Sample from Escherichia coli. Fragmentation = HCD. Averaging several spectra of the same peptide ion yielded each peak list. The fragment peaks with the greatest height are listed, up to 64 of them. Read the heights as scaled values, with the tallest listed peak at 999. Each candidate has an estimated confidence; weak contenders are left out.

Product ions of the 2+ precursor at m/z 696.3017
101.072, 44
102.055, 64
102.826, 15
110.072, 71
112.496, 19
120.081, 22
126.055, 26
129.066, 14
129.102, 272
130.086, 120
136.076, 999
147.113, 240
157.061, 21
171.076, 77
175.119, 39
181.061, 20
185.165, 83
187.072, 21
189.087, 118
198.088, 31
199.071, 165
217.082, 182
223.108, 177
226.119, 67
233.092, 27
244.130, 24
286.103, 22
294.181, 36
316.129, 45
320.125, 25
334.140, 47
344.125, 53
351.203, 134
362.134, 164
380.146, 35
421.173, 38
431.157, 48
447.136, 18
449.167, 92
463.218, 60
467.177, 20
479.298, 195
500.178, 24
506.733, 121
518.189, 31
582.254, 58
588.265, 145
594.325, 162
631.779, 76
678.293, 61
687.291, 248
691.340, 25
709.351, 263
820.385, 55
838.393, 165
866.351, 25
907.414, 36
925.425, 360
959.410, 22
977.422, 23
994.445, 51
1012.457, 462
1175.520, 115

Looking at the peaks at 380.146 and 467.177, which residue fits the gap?
Between the peaks lies a gap of 87.031, matching serine (S), for which the residue mass is 87.032.

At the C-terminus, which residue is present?
Lysine (K)

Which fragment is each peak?
147.113 y1, 294.181 y2, 351.203 y3, 479.298 y4, 594.325 y5, 709.351 y6, 838.393 y7, 925.425 y8, 463.218 y8^2+, 1012.457 y9, 506.733 y9^2+, 1175.520 y10, 588.265 y10^2+, 631.779 y11^2+, 217.082 b2, 380.146 b3, 467.177 b4, 129.102 y1-H2O, 130.086 y1-NH3, 691.340 y6-H2O, 820.385 y7-H2O, 907.414 y8-H2O, 994.445 y9-H2O, 199.071 b2-H2O, 362.134 b3-H2O, 449.167 b4-H2O, 102.055 a1, 189.087 a2, 687.291 p-H2O^2+, 244.130 internal DK, 447.136 internal SEN[+0.9840]D, 120.081 immonium F, 136.076 immonium Y

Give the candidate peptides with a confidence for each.
ESYSSEN[+0.9840]DKGFK [99%]

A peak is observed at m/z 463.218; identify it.
The ion y8^2+ gives the peak at m/z 463.218; it corresponds to the last 8 residues (SENDKGFK), charge 2+.

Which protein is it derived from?
T-protein (tyrA, P07023), residues 81 to 92.